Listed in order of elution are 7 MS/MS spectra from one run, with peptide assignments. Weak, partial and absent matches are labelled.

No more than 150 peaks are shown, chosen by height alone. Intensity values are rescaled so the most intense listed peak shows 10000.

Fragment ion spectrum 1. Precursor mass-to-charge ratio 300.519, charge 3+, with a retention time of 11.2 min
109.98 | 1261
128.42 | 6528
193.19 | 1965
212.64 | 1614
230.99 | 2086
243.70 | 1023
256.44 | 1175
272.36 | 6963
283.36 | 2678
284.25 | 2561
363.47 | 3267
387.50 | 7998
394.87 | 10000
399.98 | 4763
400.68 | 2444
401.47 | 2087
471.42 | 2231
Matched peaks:
272.36 y5^2 or y2
363.47 b7^2
400.68 y7^2
Proposed sequence: VRTTLGPR (prob. 95%)
Explained intensity: 21%
Bond coverage: 2 of 7
Neutral mass: 898.535 Da

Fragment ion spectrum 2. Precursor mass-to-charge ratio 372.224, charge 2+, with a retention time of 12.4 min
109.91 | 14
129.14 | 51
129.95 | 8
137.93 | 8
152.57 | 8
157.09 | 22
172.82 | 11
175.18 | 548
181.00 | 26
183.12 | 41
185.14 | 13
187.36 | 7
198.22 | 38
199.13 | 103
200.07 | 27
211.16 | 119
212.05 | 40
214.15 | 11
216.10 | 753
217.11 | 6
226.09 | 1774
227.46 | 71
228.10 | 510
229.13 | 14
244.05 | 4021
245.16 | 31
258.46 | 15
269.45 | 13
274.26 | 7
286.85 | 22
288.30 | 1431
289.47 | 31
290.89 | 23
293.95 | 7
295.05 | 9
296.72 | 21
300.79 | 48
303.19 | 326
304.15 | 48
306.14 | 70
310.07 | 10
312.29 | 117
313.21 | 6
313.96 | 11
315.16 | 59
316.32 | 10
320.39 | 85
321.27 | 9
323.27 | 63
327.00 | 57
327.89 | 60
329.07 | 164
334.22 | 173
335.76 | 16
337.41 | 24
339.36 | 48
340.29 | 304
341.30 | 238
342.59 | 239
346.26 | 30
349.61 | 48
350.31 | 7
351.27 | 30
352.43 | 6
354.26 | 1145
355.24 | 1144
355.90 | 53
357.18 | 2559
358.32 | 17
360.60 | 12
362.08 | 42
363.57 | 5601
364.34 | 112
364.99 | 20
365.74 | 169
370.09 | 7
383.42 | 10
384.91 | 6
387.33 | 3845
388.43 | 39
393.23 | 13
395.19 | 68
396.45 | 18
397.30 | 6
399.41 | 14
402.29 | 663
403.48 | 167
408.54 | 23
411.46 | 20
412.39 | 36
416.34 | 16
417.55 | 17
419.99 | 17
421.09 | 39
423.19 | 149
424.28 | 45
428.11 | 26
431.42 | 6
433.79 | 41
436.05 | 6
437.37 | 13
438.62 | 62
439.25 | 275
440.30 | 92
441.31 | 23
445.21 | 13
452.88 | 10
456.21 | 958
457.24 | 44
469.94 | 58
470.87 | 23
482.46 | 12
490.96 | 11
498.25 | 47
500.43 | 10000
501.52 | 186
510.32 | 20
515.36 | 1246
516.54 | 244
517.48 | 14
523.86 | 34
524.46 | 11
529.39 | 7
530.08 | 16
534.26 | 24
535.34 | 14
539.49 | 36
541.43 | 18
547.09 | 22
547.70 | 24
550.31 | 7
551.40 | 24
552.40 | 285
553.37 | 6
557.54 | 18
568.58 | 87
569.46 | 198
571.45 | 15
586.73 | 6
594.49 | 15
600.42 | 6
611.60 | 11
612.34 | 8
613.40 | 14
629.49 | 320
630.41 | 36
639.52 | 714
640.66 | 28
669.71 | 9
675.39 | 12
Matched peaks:
175.18 y1
228.10 b3
288.30 y2
357.18 b4
358.32 b4+i
363.57 p-H2O^2
387.33 y3
388.43 y3+i
456.21 b5
457.24 b5+i
552.40 b6-NH3
553.37 b6-NH3+i
Proposed sequence: AVGEVLR (prob. 65%) or DAVAVIR (prob. 25%)
Neutral mass: 742.433 Da

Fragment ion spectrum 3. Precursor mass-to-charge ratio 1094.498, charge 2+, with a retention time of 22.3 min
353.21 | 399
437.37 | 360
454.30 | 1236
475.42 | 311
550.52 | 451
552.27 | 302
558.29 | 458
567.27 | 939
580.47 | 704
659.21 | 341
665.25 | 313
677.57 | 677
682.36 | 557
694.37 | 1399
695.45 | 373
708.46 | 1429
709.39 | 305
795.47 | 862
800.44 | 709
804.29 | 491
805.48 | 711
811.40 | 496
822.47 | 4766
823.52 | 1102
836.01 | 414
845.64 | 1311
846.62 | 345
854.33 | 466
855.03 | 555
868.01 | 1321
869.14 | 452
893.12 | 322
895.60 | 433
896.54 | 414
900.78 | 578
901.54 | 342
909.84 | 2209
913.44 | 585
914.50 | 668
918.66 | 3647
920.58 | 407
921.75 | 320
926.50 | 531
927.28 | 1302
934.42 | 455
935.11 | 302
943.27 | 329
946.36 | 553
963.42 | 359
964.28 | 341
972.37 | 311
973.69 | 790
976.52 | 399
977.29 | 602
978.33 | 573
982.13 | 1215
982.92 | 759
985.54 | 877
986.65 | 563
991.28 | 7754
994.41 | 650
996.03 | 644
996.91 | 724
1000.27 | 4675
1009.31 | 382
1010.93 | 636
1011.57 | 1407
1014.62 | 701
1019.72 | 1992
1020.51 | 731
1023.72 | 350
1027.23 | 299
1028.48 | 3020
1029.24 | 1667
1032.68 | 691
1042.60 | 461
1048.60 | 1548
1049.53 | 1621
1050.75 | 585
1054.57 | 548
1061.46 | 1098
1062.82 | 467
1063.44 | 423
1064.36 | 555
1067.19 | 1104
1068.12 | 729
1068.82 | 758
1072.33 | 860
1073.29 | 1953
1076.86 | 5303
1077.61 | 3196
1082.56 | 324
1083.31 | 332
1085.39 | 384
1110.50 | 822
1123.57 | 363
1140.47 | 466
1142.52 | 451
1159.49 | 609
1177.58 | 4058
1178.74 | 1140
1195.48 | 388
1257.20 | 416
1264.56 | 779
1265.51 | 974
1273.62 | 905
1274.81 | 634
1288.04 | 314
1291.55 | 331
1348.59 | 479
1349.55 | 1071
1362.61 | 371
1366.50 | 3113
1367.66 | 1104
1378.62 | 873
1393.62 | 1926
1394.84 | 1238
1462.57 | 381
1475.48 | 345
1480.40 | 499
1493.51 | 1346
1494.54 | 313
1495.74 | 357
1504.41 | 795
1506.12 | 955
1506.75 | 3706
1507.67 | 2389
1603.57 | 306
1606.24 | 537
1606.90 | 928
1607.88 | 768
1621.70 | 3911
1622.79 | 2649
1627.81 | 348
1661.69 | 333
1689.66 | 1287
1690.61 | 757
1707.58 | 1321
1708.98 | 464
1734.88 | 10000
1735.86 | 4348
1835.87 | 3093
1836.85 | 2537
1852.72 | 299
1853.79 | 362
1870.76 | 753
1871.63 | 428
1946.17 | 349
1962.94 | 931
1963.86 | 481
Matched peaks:
353.21 y3
454.30 y4
567.27 y5
682.36 y6
708.46 b6
709.39 b6+i
795.47 y7
805.48 b7-NH3
822.47 b7
823.52 b7+i
868.01 b15^2
918.66 b16^2
1000.27 b17^2
1011.57 y9
1028.48 b18^2
1048.60 b9
1123.57 y10-NH3
1140.47 y10
1159.49 b10-H2O
1177.58 b10
1178.74 b10+i
1264.56 b11
1348.59 y12-H2O
1349.55 y12-NH3
1366.50 y12
1367.66 y12+i
1393.62 b12
1506.75 b13
1507.67 b13+i
1621.70 b14
1622.79 b14+i
1627.81 y14
1734.88 b15
1735.86 b15+i
1835.87 b16
1836.85 b16+i
1962.94 y17
1963.86 y17+i
Proposed sequence: KPGMFFNPEESELDLTYGN (prob. 99%)
Explained intensity: 47%
Bond coverage: 14 of 18
Neutral mass: 2186.981 Da

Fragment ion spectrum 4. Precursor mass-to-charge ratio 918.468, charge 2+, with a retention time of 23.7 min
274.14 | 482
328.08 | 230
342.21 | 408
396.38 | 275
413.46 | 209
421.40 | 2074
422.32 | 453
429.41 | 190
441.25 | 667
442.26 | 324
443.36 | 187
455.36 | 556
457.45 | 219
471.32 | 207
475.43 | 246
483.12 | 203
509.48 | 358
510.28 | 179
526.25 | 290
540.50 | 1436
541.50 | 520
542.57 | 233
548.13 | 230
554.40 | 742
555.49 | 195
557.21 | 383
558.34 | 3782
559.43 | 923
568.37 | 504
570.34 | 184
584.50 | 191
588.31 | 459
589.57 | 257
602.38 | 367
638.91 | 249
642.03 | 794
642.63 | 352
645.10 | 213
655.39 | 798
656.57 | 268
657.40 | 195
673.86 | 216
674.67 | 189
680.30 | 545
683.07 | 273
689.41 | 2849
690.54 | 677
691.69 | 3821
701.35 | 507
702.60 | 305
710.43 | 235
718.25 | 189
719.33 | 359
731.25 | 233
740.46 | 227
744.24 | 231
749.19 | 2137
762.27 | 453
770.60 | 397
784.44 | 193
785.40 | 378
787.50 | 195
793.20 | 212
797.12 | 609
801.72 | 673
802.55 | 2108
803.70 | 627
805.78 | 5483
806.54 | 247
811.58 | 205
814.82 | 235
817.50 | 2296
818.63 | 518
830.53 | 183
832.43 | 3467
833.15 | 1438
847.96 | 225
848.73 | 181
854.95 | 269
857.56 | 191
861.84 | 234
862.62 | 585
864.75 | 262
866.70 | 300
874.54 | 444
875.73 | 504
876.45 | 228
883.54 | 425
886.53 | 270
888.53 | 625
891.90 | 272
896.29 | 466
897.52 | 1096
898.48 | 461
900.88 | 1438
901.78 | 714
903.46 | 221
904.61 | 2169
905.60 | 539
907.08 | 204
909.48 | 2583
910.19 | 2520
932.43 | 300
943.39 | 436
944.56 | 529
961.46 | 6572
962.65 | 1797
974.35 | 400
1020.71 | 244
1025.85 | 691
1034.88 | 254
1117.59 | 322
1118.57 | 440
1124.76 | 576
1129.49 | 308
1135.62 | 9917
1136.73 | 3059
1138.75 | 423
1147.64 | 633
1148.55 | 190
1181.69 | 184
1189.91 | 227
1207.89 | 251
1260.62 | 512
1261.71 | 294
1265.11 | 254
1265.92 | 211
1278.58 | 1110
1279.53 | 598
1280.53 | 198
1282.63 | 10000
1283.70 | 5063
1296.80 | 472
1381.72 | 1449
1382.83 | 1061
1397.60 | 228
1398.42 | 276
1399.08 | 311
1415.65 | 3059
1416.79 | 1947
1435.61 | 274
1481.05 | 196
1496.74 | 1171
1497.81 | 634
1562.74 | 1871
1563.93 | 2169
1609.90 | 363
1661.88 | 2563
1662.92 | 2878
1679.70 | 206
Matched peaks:
274.14 y2
421.40 y3
422.32 y3+i
455.36 b4
540.50 y4-H2O
541.50 y4-H2O+i
554.40 b5
555.49 b5+i
558.34 y4
559.43 y4+i
689.41 y5
690.54 y5+i
691.69 y11^2
749.19 y12^2
805.78 y13^2
817.50 y6
818.63 y6+i
886.53 y7-H2O
904.61 y7
905.60 y7+i
909.48 p-H2O^2
961.46 y8
962.65 y8+i
1117.59 y9-H2O
1118.57 y9-NH3
1135.62 y9
1136.73 y9+i
1147.64 b10
1148.55 b10+i
1260.62 b11-H2O
1278.58 b11
1279.53 b11+i
1282.63 y10
1283.70 y10+i
1381.72 y11
1382.83 y11+i
1415.65 b12
1416.79 b12+i
1496.74 y12
1497.81 y12+i
1562.74 b13
1563.93 b13+i
1609.90 y13
1661.88 b14
1662.92 b14+i
Proposed sequence: LILDVFC(+71.04)GSQMHFVR (prob. 90%)
Explained intensity: 68%
Bond coverage: 13 of 14
Neutral mass: 1834.921 Da

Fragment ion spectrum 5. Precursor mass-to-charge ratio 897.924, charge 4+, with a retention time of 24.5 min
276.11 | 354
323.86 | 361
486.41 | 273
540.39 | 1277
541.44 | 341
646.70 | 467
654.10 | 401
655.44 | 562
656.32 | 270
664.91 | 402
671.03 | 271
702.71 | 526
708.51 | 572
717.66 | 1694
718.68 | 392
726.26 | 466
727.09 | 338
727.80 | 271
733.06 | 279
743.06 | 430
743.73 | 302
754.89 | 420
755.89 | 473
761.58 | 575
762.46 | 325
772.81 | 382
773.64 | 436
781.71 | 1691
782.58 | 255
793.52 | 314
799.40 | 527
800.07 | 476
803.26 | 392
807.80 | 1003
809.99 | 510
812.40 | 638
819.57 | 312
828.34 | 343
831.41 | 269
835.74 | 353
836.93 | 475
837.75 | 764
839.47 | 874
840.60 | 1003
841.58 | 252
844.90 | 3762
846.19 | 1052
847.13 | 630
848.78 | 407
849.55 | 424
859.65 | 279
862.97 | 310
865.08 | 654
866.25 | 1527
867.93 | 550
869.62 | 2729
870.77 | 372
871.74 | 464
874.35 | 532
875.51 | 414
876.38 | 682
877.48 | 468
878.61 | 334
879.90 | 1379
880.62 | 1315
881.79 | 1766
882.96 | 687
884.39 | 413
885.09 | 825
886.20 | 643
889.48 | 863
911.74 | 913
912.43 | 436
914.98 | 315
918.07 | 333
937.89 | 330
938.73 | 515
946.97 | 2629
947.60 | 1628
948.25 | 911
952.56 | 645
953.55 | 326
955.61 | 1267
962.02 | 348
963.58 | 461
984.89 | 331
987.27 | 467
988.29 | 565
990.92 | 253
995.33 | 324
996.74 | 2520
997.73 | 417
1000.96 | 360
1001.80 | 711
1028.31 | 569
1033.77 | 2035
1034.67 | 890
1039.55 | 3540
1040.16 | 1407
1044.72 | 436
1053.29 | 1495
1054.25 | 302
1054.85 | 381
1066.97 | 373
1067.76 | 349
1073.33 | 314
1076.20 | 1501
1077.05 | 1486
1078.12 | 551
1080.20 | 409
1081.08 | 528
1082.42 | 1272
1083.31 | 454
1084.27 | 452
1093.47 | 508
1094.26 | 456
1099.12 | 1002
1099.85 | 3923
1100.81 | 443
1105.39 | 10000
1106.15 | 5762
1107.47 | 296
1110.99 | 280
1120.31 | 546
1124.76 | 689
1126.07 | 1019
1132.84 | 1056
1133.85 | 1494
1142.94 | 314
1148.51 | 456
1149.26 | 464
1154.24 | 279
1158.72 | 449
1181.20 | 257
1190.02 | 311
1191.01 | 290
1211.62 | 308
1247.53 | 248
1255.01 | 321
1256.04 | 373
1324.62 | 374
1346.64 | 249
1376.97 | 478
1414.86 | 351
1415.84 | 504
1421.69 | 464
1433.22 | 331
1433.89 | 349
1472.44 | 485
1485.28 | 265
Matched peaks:
276.11 y2
717.66 y13^2
726.26 b6
781.71 y14^2
839.47 b7
846.19 y15^2
876.38 y7
877.48 y7+i
879.90 y23^3
911.74 y16^2 or y24-H2O^3
946.97 y17^2
952.56 b8
953.55 b8+i
963.58 y8
996.74 y18^2
1039.55 y27^3
1053.29 y19^2
1105.39 b29^3
1132.84 y20^2
1211.62 b10
1324.62 b11
Proposed sequence: DVMQN(+0.98)HLLQMLC(+57.02)LVAMEKPASTNSDDVRDEK (prob. 60%) or DVMQ(+0.98)NHLLQMLC(+57.02)LVAMEKPASTNSDDVRDEK (prob. 35%)
Neutral mass: 3587.667 Da

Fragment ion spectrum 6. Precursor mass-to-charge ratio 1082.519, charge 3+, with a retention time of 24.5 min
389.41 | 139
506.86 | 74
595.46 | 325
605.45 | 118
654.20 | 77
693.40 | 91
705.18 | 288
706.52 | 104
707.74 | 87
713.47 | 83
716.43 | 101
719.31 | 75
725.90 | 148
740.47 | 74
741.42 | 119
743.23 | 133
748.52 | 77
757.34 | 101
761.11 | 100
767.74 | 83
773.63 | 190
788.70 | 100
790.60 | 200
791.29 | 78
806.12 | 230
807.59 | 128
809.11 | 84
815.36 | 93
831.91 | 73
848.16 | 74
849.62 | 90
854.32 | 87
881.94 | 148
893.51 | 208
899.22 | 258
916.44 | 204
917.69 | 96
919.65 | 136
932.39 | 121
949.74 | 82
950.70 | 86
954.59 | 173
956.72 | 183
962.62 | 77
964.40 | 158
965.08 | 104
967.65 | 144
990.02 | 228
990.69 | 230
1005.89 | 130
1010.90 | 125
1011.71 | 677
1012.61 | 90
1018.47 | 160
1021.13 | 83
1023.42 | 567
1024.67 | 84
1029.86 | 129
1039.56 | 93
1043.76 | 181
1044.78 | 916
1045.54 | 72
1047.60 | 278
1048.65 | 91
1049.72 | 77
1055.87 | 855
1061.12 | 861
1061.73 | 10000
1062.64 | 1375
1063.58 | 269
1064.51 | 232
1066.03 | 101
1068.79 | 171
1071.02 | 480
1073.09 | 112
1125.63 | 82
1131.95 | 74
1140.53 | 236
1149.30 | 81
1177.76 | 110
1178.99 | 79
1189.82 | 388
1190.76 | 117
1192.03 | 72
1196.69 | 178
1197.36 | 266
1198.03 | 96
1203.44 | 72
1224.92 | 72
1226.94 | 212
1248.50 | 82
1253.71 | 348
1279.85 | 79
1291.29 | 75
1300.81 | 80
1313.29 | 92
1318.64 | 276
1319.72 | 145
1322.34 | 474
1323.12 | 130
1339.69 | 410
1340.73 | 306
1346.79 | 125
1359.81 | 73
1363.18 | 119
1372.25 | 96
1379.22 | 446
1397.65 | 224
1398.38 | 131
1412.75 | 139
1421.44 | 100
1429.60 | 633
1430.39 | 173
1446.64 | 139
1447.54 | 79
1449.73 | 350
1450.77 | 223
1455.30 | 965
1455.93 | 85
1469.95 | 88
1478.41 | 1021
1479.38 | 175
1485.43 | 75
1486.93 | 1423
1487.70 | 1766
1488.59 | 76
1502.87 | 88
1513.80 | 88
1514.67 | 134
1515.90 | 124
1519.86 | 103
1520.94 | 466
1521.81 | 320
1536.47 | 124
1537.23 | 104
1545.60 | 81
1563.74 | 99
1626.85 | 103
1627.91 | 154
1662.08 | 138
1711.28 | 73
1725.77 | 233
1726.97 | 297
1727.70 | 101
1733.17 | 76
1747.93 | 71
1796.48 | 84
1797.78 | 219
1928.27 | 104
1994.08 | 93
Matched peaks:
595.46 y11^2
705.18 y6
893.51 y8
899.22 b15^2
1061.73 y10
1062.64 y10+i
1189.82 y11
1190.76 y11+i
1318.64 y12
1319.72 y12+i
1339.69 b11
1340.73 b11+i
1429.60 b25^2
1449.73 y13
1450.77 y13+i
1486.93 b26^2
1520.94 y14
1521.81 y14+i
1725.77 b14
Proposed sequence: DVM(+15.99)QNHLLQMLC(+71.04)LVAMEKPASTNSDDVR (prob. 85%)
Explained intensity: 43%
Bond coverage: 10 of 27
Neutral mass: 3244.535 Da

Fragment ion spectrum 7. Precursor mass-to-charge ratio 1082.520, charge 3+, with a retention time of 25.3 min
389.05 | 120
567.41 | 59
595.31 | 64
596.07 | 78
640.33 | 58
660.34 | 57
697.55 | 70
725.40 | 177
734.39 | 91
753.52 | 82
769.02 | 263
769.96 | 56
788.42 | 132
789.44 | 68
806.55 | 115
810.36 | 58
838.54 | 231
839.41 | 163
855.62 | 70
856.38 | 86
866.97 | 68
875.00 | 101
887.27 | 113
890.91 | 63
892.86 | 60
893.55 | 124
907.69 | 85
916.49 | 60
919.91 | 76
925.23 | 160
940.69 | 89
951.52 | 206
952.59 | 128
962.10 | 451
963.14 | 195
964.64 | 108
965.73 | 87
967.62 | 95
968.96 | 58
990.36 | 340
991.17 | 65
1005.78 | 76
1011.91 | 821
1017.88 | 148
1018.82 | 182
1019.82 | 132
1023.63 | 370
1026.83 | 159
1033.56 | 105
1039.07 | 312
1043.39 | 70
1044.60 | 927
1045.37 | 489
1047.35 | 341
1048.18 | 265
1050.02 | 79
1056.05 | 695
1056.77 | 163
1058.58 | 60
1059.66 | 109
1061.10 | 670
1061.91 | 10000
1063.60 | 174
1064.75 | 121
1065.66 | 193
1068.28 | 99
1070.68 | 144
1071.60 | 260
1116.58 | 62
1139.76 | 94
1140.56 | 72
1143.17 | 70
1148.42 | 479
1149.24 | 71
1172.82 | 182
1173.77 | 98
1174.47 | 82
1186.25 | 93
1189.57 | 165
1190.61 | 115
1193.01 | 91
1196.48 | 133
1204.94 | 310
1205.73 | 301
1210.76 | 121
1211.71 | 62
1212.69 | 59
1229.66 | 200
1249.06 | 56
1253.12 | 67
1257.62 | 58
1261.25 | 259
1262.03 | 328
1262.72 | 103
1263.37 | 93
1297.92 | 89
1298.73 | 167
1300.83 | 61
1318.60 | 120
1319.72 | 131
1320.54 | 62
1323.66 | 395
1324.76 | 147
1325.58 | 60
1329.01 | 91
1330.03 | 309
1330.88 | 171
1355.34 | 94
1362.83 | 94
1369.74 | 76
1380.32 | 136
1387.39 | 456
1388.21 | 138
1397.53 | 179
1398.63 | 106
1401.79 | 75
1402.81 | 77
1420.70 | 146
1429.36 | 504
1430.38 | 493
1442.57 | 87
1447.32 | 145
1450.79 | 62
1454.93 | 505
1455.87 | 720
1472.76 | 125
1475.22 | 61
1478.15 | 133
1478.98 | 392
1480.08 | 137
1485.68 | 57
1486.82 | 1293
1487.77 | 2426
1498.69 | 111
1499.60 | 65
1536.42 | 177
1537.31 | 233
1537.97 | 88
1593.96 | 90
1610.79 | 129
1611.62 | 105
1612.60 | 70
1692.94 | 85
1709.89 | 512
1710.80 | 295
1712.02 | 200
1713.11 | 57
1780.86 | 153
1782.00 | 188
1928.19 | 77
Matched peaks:
769.02 y14^2
838.54 b7
951.52 b8
952.59 b8+i
962.10 y17^2
1044.60 y10-NH3 or y27^3
1061.91 y10
1148.42 y20^2
1204.94 y21^2
1261.25 y22^2
1323.66 b11
1324.76 b11+i
1330.03 y23^2
1429.36 b25^2
1486.82 b26^2
1709.89 b14
1710.80 b14+i
Proposed sequence: DVMQNHLLQMLC(+71.04)LVAM(+15.99)EKPASTNSDDVR (prob. 75%)
Neutral mass: 3244.538 Da

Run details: This one is from Homo sapiens. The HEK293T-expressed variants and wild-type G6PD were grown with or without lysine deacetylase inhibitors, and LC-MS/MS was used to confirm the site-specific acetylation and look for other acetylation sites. Recorded for this sample: strain: HEK293T; material: Flag-immunopurified G6PD from cells; genotype: G6PD site-specific acetyl-lysine K95; extract: in-gel trypsin digest of G6PD band. Digestion protease: trypsin. MS instrument: LTQ Orbitrap | fragmentation: CID. Fragment masses are of low resolution, good to about 0.5 m/z.